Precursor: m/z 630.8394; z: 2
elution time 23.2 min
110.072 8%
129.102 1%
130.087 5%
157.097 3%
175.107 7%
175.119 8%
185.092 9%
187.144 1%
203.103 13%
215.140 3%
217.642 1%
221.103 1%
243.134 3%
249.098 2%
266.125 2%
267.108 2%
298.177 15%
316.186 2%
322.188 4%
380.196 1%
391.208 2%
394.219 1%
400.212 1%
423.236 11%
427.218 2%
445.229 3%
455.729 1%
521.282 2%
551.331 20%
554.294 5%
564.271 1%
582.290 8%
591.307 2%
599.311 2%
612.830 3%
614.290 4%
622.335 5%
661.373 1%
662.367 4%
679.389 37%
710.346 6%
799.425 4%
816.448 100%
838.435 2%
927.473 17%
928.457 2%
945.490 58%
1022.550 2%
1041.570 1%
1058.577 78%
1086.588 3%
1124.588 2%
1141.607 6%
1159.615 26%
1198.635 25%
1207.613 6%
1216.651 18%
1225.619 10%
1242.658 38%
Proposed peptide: TTLEHQKTFR
Conf.: very high
Molecular formula: C55H89N17O17
Monoisotopic mass: 1259.6622 Da
Bonds covered: 9 of 9
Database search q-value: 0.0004
Fragment matches: 110.072 imm H | 175.107 a2+ | 175.119 y1+ | 185.092 b2-H2O+ | 187.144 int(TL-CO) | 203.103 b2+ | 215.140 int(TL) | 243.134 int(LE) | 249.098 int(EH-H2O) | 266.125 int(HQ) | 267.108 int(EH) | 298.177 b3-H2O+ | 316.186 b3+ | 322.188 y2+ | 380.196 int(LEH) | 394.219 int(HQK) | 400.212 y6-NH3++ | 423.236 y3+ | 427.218 b4-H2O+ | 445.229 b4+ | 521.282 y8-NH3++ | 551.331 y4+ | 554.294 a5+ | 582.290 b5+ | 661.373 y5-H2O+ | 662.367 y5-NH3+ | 679.389 y5+ | 710.346 b6+ | 799.425 y6-NH3+ | 816.448 y6+ | 838.435 b7+ | 927.473 y7-H2O+ | 928.457 y7-NH3+ | 945.490 y7+ | 1058.577 y8+ | 1141.607 y9-H2O+ | 1159.615 y9+

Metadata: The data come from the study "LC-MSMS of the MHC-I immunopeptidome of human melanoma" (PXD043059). Source species: Homo sapiens. The sample: extract: MHC class I immunoprecipitated peptides. Protease digestion: not performed. These spectra were measured on orbitrap.